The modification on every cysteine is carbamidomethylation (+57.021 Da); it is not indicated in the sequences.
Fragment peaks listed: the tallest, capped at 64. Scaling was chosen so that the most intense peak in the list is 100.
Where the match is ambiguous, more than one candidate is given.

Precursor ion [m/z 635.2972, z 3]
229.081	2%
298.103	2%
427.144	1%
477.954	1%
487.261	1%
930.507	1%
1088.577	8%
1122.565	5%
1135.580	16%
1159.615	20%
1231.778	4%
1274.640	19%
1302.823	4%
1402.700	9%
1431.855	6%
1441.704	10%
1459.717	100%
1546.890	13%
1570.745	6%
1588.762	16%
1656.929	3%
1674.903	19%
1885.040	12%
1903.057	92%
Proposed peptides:
1) [+42.0106]-ADSEGQDAGTTVSRPSAGR [99%]
PTMs: acetylation on the N-terminus
Elemental formula: C74H122N26O33
Theoretical neutral mass: 1902.8668 Da
Error: +1.6 ppm
Matched intensity: 53%
Protein match: J domain-containing protein (LOC112285533, A9SBM8)
Position in protein: 2-20
Order not fixed by the main ion series: A1-D2, G9-T10, T11-R14, P15-R19
Explained peaks:
229.081	2% (b2)
298.103	2% (b3-H2O)
427.144	1% (b4-H2O)
477.954	1% (?)
487.261	1% (y5)
930.507	1% (y9)
1088.577	8% (y11)
1122.565	5% (?)
1135.580	16% (?)
1159.615	20% (y12)
1231.778	4% (?)
1274.640	19% (y13)
1302.823	4% (?)
1402.700	9% (y14)
1431.855	6% (?)
1441.704	10% (y15-H2O)
1459.717	100% (y15)
1546.890	13% (?)
1570.745	6% (y16-H2O)
1588.762	16% (y16)
1656.929	3% (?)
1674.903	19% (?)
1885.040	12% (?)
1903.057	92% (?)

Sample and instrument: Organism(s): Physcomitrium patens. The digest was prepared with trypsin. Which instrument? LTQ Orbitrap Velos.